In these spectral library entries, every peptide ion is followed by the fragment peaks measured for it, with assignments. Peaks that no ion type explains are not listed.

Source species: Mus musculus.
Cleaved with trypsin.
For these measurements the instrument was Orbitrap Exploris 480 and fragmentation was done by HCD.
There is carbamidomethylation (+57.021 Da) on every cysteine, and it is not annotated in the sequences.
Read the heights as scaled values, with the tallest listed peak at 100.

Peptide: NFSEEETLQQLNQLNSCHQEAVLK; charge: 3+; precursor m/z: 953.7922
mz 234.124 abund 100 a(2)+
mz 262.119 abund 52 b(2)+
mz 1299.635 abund 51 y(22)++
mz 120.081 abund 28 imm F
mz 946.971 abund 26 y(16)-NH3++
mz 1012.027 abund 24 y(17)++
mz 1062.555 abund 23 y(18)++
mz 1185.570 abund 21 y(10)+
mz 1127.073 abund 20 y(19)++
mz 1191.595 abund 20 y(20)++
mz 260.197 abund 18 y(2)+
mz 827.426 abund 17 y(14)++
mz 770.884 abund 17 y(13)++
mz 891.451 abund 16 y(15)++
mz 1291.125 abund 15 y(22)-NH3++
mz 882.942 abund 15 y(15)-NH3++
mz 1540.748 abund 14 y(13)+
mz 1183.082 abund 14 y(20)-NH3++
mz 147.113 abund 14 y(1)+
mz 1256.115 abund 13 y(21)++
mz 1298.656 abund 13 y(11)+
mz 331.140 abund 11 b(3)-H2O+
mz 460.182 abund 10 b(4)-H2O+
mz 430.302 abund 10 y(4)+
mz 349.151 abund 9 b(3)+
mz 1118.566 abund 8 y(19)-NH3++
mz 1653.829 abund 8 y(14)+
mz 946.480 abund 7 y(16)-H2O++
mz 1426.700 abund 7 y(12)+
mz 245.094 abund 7 b(2)-NH3+
mz 1247.120 abund 6 y(21)-H2O++
mz 110.071 abund 6 imm H
mz 607.234 abund 6 b(5)+
mz 1182.589 abund 6 y(20)-H2O++
mz 129.102 abund 6 y(1)-H2O+
mz 824.476 abund 6 y(7)+
mz 984.493 abund 5 y(8)+
mz 1781.896 abund 5 y(15)+
mz 130.087 abund 5 y(1)-NH3+
mz 359.266 abund 5 y(3)+
mz 837.329 abund 5 b(7)+
mz 649.831 abund 5 y(11)++
mz 1054.043 abund 5 y(18)-NH3++
mz 882.442 abund 5 y(15)-H2O++
mz 1290.631 abund 5 y(22)-H2O++
mz 933.417 abund 5 b(8)-H2O+ 13C
mz 259.093 abund 5 int. EE
mz 1118.058 abund 5 y(19)-H2O++
mz 559.347 abund 5 y(5)+
mz 932.409 abund 4 b(8)-H2O+
mz 332.130 abund 4 b(3)-NH3+
mz 478.194 abund 4 b(4)+
mz 370.210 abund 4 int. LQQ
mz 257.126 abund 4 int. QQ
mz 593.289 abund 4 y(10)++
mz 687.405 abund 4 y(6)+
mz 736.278 abund 4 b(6)+
mz 1281.612 abund 4 y(11)-NH3+
mz 475.171 abund 4 int. SEEE
Confidence: confident

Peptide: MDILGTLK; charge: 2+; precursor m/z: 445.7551
mz 759.463 abund 100 y(7)+
mz 201.124 abund 76 y(4)-NH3++
mz 187.144 abund 71 int. TL-CO
mz 644.435 abund 71 y(6)+
mz 531.352 abund 63 y(5)+
mz 247.075 abund 58 b(2)+
mz 418.266 abund 46 y(4)+
mz 147.113 abund 38 y(1)+
mz 215.139 abund 38 int. TL
mz 219.080 abund 27 a(2)+
mz 129.102 abund 26 y(1)-H2O+
mz 260.197 abund 19 y(2)+
mz 360.161 abund 17 b(3)+
mz 130.087 abund 16 y(1)-NH3+
mz 513.339 abund 15 y(5)-H2O+
mz 229.119 abund 15 int. DI
mz 199.181 abund 12 int. IL-CO
mz 227.176 abund 12 int. IL
mz 400.257 abund 12 y(4)-H2O+
mz 741.447 abund 10 y(7)-H2O+
mz 197.129 abund 8 int. TL-H2O
mz 272.162 abund 7 int. LGT
mz 361.250 abund 7 y(3)+
mz 254.150 abund 7 int. LGT-H2O
mz 742.436 abund 6 y(7)-NH3+
mz 385.246 abund 5 int. ILGT
mz 626.423 abund 5 y(6)-H2O+
mz 332.163 abund 4 a(3)+
Confidence: confident

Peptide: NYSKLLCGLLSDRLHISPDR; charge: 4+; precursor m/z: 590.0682
mz 136.076 abund 100 imm Y
mz 654.854 abund 100 y(11)++
mz 694.388 abund 98 y(18)+++ 13C
mz 598.314 abund 83 y(10)++
mz 739.907 abund 81 y(13)++
mz 250.119 abund 72 a(2)+
mz 820.422 abund 62 y(7)-NH3+
mz 876.470 abund 54 y(15)++
mz 694.055 abund 53 y(18)+++
mz 819.923 abund 43 y(14)++
mz 748.404 abund 37 y(19)+++
mz 175.119 abund 32 y(1)+
mz 474.229 abund 31 y(4)+
mz 934.010 abund 28 b(16)-NH3++
mz 110.071 abund 27 imm H
mz 933.009 abund 26 y(16)++
mz 876.952 abund 20 b(15)-H2O++
mz 933.495 abund 18 b(16)-H2O++
mz 278.113 abund 18 b(2)+
mz 581.813 abund 17 b(10)++
mz 216.135 abund 16 int. SK
mz 587.313 abund 16 y(5)+
mz 497.287 abund 14 y(8)++
Confidence: confident

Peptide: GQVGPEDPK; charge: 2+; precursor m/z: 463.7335
mz 186.087 abund 100 b(2)+
mz 244.166 abund 82 y(2)+
mz 642.309 abund 73 y(6)+
mz 741.378 abund 54 y(7)+
mz 169.061 abund 36 b(2)-NH3+
mz 585.287 abund 18 y(5)+
mz 399.151 abund 17 int. GPED
mz 342.130 abund 13 int. PED
mz 129.102 abund 10 y(1)-H2O+
mz 147.113 abund 8 y(1)+
mz 226.155 abund 7 y(2)-H2O+
mz 285.156 abund 6 b(3)+
mz 158.092 abund 5 a(2)+
mz 359.192 abund 4 y(3)+
mz 284.125 abund 3 int. GPE
mz 155.081 abund 3 int. GP
mz 321.660 abund 2 y(6)++
mz 293.148 abund 2 y(5)++
mz 227.104 abund 2 int. PE
mz 470.229 abund 2 y(4)-H2O+
mz 488.238 abund 2 y(4)+
mz 157.097 abund 2 int. VG
mz 268.130 abund 2 b(3)-NH3+
mz 130.086 abund 2 y(1)-NH3+
mz 342.177 abund 2 b(4)+
mz 127.086 abund 2 int. GP-CO
mz 325.149 abund 1 b(4)-NH3+
mz 341.184 abund 1 y(3)-H2O+
mz 213.087 abund 1 int. DP
mz 245.078 abund 1 int. ED
mz 426.215 abund 1 y(8)-H2O++
Confidence: confident

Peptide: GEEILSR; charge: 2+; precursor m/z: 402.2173
mz 617.362 abund 100 y(5)+
mz 159.077 abund 75 a(2)+
mz 187.071 abund 66 b(2)+
mz 375.236 abund 63 y(3)+
mz 488.319 abund 53 y(4)+
mz 262.152 abund 35 y(2)+
mz 175.119 abund 29 y(1)+
mz 316.115 abund 22 b(3)+
mz 599.352 abund 13 y(5)-H2O+
mz 215.139 abund 10 int. EI-CO
mz 158.092 abund 6 y(1)-NH3+
mz 201.124 abund 5 int. LS
mz 169.061 abund 5 b(2)-H2O+
mz 245.126 abund 5 y(2)-NH3+
mz 243.134 abund 4 int. EI
mz 358.213 abund 4 y(3)-NH3+
mz 112.087 abund 3 imm R-NH3
mz 225.123 abund 3 int. EI-H2O
mz 173.129 abund 3 int. LS-CO
mz 728.402 abund 3 y(6)-H2O+
mz 259.093 abund 2 int. EE
Confidence: fairly confident